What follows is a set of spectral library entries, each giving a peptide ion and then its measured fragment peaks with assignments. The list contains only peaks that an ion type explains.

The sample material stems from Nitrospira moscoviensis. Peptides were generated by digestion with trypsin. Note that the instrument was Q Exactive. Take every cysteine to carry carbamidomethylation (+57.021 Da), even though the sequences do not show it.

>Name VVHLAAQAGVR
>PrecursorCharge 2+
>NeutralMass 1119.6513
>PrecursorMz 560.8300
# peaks
110.07=1000 imm. H
171.15=151 a2
175.12=148 y1
199.14=49 b2
223.15=358 int HL-28
237.13=89 int VH
251.15=363 int HL
318.19=109 b3-18
336.20=638 b3
461.76=352 y9^2+
530.30=72 y5
601.34=260 y6
655.34=62 y7-17
672.38=965 y7
785.46=729 y8
$$$$
P(correct): 99%

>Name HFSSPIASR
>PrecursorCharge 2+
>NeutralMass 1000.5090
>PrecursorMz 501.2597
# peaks
70.07=38 imm. P
86.10=46 imm. L/I
110.07=1000 imm. H
112.09=16 imm. R-17
120.08=43 imm. F
157.13=61 int IA-28
158.09=26 y1-17
175.12=91 y1
183.15=24 int PI-28
185.13=66 int IA
211.14=19 int PI
245.12=13 y2-17
257.14=410 a2
262.15=11 y2
282.18=21 int PIA
285.13=326 b2
316.16=21 y3-17
333.19=14 y3
369.21=11 int SPIA
492.26=21 p-18^2+
526.29=18 y5-17
543.32=72 y5
630.35=61 y6
669.33=11 b6
699.37=43 y7-18
717.38=405 y7
846.43=21 y8-18
864.45=242 y8
$$$$
P(correct): 99%

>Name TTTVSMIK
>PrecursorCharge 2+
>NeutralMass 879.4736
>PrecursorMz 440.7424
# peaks
72.08=385 imm. V
74.06=582 a1
84.08=480 imm. K-17
86.10=1000 imm. L/I
129.10=820 y1-18
130.09=732 y1-17
147.11=623 y1
175.11=497 a2
185.09=194 b2-18
203.10=257 b2
260.19=139 y2
478.26=203 y4
678.38=212 y6
$$$$
P(correct): 95%